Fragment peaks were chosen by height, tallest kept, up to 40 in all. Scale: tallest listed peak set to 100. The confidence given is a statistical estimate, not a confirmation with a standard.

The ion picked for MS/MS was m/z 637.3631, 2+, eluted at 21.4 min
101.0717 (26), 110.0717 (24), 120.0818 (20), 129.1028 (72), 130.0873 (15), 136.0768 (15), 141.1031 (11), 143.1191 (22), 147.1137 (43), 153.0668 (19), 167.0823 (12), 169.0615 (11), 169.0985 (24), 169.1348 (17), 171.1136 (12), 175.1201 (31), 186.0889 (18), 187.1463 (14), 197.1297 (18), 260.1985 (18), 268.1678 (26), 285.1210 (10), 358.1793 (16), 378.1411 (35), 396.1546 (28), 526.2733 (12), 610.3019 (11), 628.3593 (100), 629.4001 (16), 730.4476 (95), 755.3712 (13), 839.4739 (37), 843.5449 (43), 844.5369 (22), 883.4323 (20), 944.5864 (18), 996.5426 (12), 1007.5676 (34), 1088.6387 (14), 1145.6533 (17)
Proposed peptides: {"QGGSTITQQIIK": 0.99}
Calculated mass: 1272.7038 Da; Precursor mass error: +6.2 ppm; Share of listed intensity explained: 54%; Bonds covered: 8 of 11; Residues whose order the peaks leave open: G3-S4, Q8-I10
Identified fragments:
628.3593 → parent-H2O++
730.4476 → y6+
129.1028 → y1-H2O+
843.5449 → y7+
147.1137 → y1+
101.0717 → a1+
883.4323 → b9-H2O+
944.5864 → y8+
186.0889 → b2+
260.1985 → y2+
1145.6533 → y11+
629.4001 → y5+
130.0873 → y1-NH3+
1088.6387 → y10+
755.3712 → b8-H2O+
526.2733 → b6-H2O+
169.0615 → b2-NH3+

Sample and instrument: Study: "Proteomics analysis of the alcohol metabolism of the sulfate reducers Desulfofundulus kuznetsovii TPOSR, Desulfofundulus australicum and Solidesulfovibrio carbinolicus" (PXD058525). Recorded for this sample: material: cells; genotype: wild type; treatment: electron donor: methanol; dose: 20 mM; medium: sulfate basal medium with cobalt and vitamin B12; time: mid-exponential phase. The enzyme used for digestion was trypsin. The instrument in this experiment was Orbitrap Exploris 480; ions were fragmented by HCD.